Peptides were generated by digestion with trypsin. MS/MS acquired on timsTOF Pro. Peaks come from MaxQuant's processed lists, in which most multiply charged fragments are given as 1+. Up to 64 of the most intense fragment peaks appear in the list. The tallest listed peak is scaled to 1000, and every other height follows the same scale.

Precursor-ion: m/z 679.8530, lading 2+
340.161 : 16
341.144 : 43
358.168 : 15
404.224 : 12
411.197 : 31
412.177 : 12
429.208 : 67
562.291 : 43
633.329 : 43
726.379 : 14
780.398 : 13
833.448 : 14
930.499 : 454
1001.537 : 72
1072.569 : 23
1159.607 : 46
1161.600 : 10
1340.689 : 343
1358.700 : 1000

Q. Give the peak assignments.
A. y4 (404.224) | y6 +GT (562.291) | y7 +A (633.329) | y8 +K[Lactyl] (833.448) | y9 +P (930.499) | y10 +A (1001.537) | y11 +A (1072.569) | y12 +S (1159.607) | b4 (358.168) | b5 +A (429.208) | b7 +PK[Lactyl] (726.379) | b4-H2O (340.161) | b4-NH3 (341.144) | b5-H2O (411.197) | b5-NH3 (412.177) | b8-NH3 (780.398) | prec (1358.700)

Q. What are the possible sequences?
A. QASAAPK[Lactyl]AGTATGR
Conf.: probable, 90%
Other candidates: none